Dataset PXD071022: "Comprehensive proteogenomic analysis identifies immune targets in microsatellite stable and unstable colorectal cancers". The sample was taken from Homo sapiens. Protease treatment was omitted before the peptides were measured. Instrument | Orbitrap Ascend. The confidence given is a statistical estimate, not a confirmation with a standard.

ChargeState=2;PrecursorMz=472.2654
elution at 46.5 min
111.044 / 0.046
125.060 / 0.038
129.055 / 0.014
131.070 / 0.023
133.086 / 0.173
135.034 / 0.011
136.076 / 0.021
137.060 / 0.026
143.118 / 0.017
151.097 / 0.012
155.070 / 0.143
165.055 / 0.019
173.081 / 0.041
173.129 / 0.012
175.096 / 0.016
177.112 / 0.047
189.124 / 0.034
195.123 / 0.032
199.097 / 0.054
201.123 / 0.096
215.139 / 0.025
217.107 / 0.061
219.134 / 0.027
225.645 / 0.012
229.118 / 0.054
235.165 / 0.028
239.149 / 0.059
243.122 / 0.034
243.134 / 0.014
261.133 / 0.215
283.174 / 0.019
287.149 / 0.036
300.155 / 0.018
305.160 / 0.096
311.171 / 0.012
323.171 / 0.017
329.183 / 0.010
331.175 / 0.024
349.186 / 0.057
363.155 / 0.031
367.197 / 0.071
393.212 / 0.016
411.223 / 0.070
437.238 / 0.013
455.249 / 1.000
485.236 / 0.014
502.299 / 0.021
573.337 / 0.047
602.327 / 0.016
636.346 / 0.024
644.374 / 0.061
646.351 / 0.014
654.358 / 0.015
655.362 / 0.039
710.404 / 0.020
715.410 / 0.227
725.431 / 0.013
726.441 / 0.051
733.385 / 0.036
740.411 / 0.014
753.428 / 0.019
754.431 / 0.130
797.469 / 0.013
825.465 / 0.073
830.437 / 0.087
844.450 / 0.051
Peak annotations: y4 502.299 | y5 573.337 | y6 644.374 | y7 715.410 | y8 844.450 | b2 229.118 | b3 300.155 | a2 201.123
Best hit: VEAAAVRDI, 90%
Formula: C40H70N12O14; Mass error: +3.0 ppm; Explained intensity: 15%; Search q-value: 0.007; Order not shown by the fragments: V6-I9